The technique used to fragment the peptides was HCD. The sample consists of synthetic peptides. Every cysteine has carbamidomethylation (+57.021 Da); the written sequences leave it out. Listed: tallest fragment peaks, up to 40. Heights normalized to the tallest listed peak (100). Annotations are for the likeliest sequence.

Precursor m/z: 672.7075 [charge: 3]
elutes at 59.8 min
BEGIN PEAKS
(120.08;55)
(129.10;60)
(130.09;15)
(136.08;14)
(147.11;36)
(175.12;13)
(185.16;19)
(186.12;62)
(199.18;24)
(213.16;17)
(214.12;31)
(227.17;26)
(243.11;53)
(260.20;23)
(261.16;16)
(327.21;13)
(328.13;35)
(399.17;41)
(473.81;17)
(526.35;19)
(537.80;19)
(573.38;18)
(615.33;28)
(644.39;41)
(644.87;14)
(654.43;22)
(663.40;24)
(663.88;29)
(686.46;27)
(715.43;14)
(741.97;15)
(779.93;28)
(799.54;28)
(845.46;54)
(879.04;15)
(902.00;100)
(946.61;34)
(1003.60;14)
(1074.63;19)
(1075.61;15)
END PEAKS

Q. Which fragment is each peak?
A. 120.08 imm F, 129.10 y1-H2O, 130.09 y1-NH3, 147.11 y1, 185.16 internal VI-CO, 186.12 a2, 199.18 internal LI-CO, 213.16 internal VI, 214.12 b2, 227.17 internal LI, 260.20 y2, 261.16 internal FL, 327.21 b3, 537.80 y9^2, 615.33 y5, 715.43 y12^2, 779.93 y13^2, 845.46 y14^2, 902.00 y15^2, 1003.60 y8, 1074.63 y9

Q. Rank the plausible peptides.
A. NVIMEELIAKFLPEELK, 0.99

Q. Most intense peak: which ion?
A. The peak at m/z 902.00 belongs to y15^2, i.e. the last 15 residues (IMEELIAKFLPEELK), charge 2+.

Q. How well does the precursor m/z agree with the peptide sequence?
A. Theoretical m/z = 672.7077, thus error = -0.3 ppm.